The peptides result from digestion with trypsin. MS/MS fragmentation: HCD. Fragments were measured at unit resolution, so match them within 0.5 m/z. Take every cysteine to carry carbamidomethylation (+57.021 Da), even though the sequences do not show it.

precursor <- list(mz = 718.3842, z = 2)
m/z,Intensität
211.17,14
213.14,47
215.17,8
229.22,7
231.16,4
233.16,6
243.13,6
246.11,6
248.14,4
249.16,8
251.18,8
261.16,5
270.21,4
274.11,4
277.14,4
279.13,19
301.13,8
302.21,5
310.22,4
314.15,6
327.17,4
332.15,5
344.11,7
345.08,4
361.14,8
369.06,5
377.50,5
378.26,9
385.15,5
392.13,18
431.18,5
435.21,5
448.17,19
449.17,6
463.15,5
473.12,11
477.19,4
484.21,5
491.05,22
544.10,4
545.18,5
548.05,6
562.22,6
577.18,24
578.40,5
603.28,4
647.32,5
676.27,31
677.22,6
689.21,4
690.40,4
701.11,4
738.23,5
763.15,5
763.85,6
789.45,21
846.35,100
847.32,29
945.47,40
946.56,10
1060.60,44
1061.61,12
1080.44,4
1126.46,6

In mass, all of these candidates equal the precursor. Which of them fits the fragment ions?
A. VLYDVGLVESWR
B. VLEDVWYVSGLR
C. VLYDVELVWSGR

A, i.e. VLYDVGLVESWR.

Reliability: confident
Peak assignments: b2 (213.14); y2-NH3 (344.11); y2 (361.14); y3-NH3 (431.18); y3 (448.17); y3+i (449.17); a4 (463.15); b4-H2O or y8^2 (473.12); b4 (491.05); a5 (562.22); y4 (577.18); b6 (647.32); y5 (676.27); y5+i (677.22); y6 (789.45); y7 (846.35); y7+i (847.32); y8 (945.47); y8+i (946.56); y9 (1060.60); y9+i (1061.61)